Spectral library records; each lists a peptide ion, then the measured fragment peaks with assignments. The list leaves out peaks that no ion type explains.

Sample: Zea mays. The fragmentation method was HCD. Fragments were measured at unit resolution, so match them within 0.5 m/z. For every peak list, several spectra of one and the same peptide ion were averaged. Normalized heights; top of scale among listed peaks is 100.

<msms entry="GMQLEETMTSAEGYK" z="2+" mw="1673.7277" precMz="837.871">
<peak_list>
  <Peak mz="1116.58" intensity="100" ann="y10"/>
  <Peak mz="317.17" intensity="84" ann="b3"/>
  <Peak mz="987.53" intensity="82" ann="y9"/>
  <Peak mz="755.49" intensity="65" ann="y7"/>
  <Peak mz="886.50" intensity="55" ann="y8"/>
  <Peak mz="1358.69" intensity="48" ann="y12"/>
  <Peak mz="735.11" intensity="35" ann="y13-H2O^2"/>
  <Peak mz="988.53" intensity="32" ann="y9 13C"/>
  <Peak mz="1227.57" intensity="27" ann="y11-H2O"/>
  <Peak mz="430.22" intensity="16" ann="b4"/>
  <Peak mz="310.17" intensity="13" ann="y2"/>
</peak_list>
</msms>
Estimated confidence: very high

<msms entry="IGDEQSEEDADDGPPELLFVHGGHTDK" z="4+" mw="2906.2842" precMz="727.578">
<peak_list>
  <Peak mz="774.20" intensity="100" ann="y14^2"/>
  <Peak mz="516.70" intensity="64" ann="y14^3"/>
  <Peak mz="614.35" intensity="50" ann="y6"/>
  <Peak mz="751.45" intensity="50" ann="y7"/>
  <Peak mz="802.72" intensity="48" ann="y15^2"/>
  <Peak mz="997.58" intensity="40" ann="y9"/>
  <Peak mz="1003.53" intensity="34" ann="b9"/>
  <Peak mz="860.15" intensity="31" ann="y16^2"/>
  <Peak mz="850.56" intensity="31" ann="y8"/>
  <Peak mz="1110.64" intensity="29" ann="y10"/>
  <Peak mz="262.13" intensity="27" ann="y2"/>
  <Peak mz="129.25" intensity="24" ann="y1-H2O"/>
  <Peak mz="998.55" intensity="23" ann="y9 13C"/>
  <Peak mz="752.45" intensity="21" ann="y7 13C"/>
  <Peak mz="917.72" intensity="21" ann="y17^2"/>
  <Peak mz="543.45" intensity="21" ann="b5"/>
  <Peak mz="484.17" intensity="19" ann="y13^3"/>
  <Peak mz="716.65" intensity="17" ann="y13-H2O^2"/>
  <Peak mz="908.70" intensity="17" ann="y17-H2O^2"/>
  <Peak mz="765.18" intensity="16" ann="y14-H2O^2"/>
  <Peak mz="286.19" intensity="16" ann="b3"/>
  <Peak mz="1449.81" intensity="15" ann="y13"/>
  <Peak mz="1111.63" intensity="15" ann="y10 13C"/>
  <Peak mz="363.18" intensity="15" ann="y3"/>
  <Peak mz="759.41" intensity="15" ann="b7"/>
  <Peak mz="615.39" intensity="13" ann="y6 13C"/>
  <Peak mz="1450.84" intensity="13" ann="y13 13C"/>
  <Peak mz="415.23" intensity="13" ann="b4"/>
  <Peak mz="147.22" intensity="12" ann="y1"/>
  <Peak mz="1004.47" intensity="12" ann="b9 13C"/>
  <Peak mz="953.26" intensity="12" ann="y18^2"/>
  <Peak mz="376.36" intensity="11" ann="y7^2"/>
  <Peak mz="500.41" intensity="11" ann="y4"/>
  <Peak mz="870.51" intensity="11" ann="b8-H2O"/>
</peak_list>
</msms>
Estimated confidence: very high